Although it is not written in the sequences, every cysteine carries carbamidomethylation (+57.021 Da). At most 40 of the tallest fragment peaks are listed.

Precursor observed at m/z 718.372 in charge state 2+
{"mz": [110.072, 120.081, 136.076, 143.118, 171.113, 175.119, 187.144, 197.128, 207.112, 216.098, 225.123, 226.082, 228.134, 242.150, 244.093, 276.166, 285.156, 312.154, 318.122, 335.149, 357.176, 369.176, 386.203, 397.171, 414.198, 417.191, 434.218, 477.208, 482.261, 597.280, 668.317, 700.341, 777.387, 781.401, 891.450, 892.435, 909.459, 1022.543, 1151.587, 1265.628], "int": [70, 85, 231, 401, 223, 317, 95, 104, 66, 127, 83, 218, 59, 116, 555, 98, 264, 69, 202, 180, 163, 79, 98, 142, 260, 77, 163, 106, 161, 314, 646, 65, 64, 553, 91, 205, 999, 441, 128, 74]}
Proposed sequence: GLNEIQIAYVCR
Estimated probability: 0.99
Modified residues: only the fixed ones
Elemental formula: C62H102N18O19S
Monoisotopic mass: 1434.7289 Da
Explained intensity: 85%
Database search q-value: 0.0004
Measured neutral mass: 1434.729 Da
Stretches of unproven order: G1-L2
Matched peaks: {"136.076": "immonium Y", "143.118": "a2", "171.113": "b2", "175.119": "y1", "216.098": "int(NE-CO)", "226.082": "int(NE-H2O)", "228.134": "int(LN)", "242.150": "int(IQ)", "244.093": "int(NE)", "285.156": "b3", "318.122": "y2-NH3", "335.149": "y2", "357.176": "int(LNE)", "386.203": "a4", "397.171": "b4-NH3", "414.198": "b4", "417.191": "y3-NH3", "434.218": "y3", "597.280": "y4", "668.317": "y5", "781.401": "y6", "892.435": "y7-NH3", "909.459": "y7", "1022.543": "y8", "1151.587": "y9", "1265.628": "y10"}

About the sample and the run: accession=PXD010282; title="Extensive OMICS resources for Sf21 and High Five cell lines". Species in the dataset: Spodoptera frugiperda and Trichoplusia ni. The sample: strain: Sf21; material: cells; extract: tryptic peptides, high pH reversed-phase prefractionated; method: MaxQuant Andromeda peak list, HCD FTMS. Enzyme: trypsin. These are deconvoluted peaks, so an ion of higher charge, the precursor included, can appear at its 1+ m/z.